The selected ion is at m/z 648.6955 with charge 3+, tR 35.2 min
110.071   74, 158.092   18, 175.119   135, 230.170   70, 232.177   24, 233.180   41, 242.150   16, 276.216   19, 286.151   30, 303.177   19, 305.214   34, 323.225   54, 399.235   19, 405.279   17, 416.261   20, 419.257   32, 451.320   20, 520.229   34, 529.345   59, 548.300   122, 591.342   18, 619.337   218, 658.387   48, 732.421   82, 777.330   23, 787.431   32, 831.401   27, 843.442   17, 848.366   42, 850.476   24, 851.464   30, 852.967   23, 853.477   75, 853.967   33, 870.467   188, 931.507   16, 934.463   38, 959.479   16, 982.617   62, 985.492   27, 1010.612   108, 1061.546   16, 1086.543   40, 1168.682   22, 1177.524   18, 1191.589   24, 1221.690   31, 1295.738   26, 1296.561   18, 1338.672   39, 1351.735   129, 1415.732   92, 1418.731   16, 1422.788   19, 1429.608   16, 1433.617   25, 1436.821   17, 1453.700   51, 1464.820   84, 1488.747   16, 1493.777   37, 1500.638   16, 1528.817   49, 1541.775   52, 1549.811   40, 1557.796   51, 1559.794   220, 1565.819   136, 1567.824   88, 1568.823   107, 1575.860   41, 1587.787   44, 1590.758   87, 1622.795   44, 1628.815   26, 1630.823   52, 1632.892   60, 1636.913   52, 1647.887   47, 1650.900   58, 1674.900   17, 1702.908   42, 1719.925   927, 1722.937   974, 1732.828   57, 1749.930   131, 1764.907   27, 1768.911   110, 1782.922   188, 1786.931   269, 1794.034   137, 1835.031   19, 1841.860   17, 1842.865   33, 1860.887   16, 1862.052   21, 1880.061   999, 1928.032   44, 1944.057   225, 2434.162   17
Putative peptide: [+304.2071]-GK[+304.2071]TDM[+15.9949]EEIIQR (90%)
Mods: a TMTpro tag on the N-terminus, a TMTpro tag on K2 and oxidation on M5; Formula: C70[13C]14H144N18[15N]4O27S; Error: +0.2 ppm; Bond coverage: 7 of 10; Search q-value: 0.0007; Source protein: Polyadenylate-binding protein-interacting protein 1 (Paip1, A0A0G2JVP5); Protein positions: 385-395; Protein's organism: Rattus norvegicus; Residues whose order the peaks leave open: G1-D4
Interpreted peaks: 158.092 [y_1-NH3], 175.119 [y_1], 286.151 [y_2-NH3], 303.177 [y_2], 305.214 [cleaved tag], 399.235 [y_3-NH3], 416.261 [y_3], 529.345 [y_4], 658.387 [y_5], 787.431 [y_6], 870.467 [y_7-CH4SO], 934.463 [y_7], 982.617 [a_4], 985.492 [y_8-CH4SO], 1010.612 [b_4], 1086.543 [y_9-CH4SO], 1351.735 [b_7-CH4SO], 1415.732 [b_7], 1464.820 [b_8-CH4SO], 1528.817 [b_8], 1565.819 [y_10-NH3]

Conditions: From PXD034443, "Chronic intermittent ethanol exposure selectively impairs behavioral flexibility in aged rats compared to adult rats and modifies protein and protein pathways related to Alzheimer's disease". The sample was prepared from Rattus norvegicus. Recorded for this sample: material: hippocampus; time: aged (70 weeks old at start); tmt mix: ethanol gavage and water gavage rats; fraction: 22. Proteolysis: trypsin. Mass spectrometer: Q Exactive HF.